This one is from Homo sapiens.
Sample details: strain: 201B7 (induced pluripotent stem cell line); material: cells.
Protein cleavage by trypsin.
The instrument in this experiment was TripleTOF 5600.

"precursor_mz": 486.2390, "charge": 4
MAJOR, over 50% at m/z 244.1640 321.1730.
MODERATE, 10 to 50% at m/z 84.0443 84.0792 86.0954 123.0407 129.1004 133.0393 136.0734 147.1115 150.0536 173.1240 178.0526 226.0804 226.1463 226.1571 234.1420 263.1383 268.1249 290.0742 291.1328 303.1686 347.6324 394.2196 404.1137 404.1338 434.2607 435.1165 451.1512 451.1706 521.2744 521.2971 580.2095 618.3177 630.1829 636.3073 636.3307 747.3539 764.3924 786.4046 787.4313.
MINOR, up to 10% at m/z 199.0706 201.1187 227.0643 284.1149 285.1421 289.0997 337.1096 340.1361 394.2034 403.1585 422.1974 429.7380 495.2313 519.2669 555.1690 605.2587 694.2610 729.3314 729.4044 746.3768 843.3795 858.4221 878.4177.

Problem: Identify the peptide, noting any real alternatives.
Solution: {"ADLAKYIC[Carbamidomethyl]ENQDSISSK": 0.90}

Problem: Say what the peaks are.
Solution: 84.0443 (E-H2O immonium), 84.0792 (K-NH3 immonium), 86.0954 (L/I immonium), 129.1004 (y1-H2O), 136.0734 (Y immonium), 147.1115 (y1), 234.1420 (y2), 303.1686 (y3-H2O), 321.1730 (y3), 434.2607 (y4), 495.2313 (y9-H2O++), 521.2971 (y5), 618.3177 (y6-H2O), 636.3307 (y6), 746.3768 (y7-H2O), 747.3539 (y7-NH3), 764.3924 (y7), 878.4177 (y8)

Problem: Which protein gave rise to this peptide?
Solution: Albumin (ALB, P02768), residues 282 to 298.

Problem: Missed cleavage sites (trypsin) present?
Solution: Yes, 1: after K5.

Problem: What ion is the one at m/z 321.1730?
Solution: m/z 321.1730 is labelled y3, which refers to the last 3 residues (SSK), charge 1+.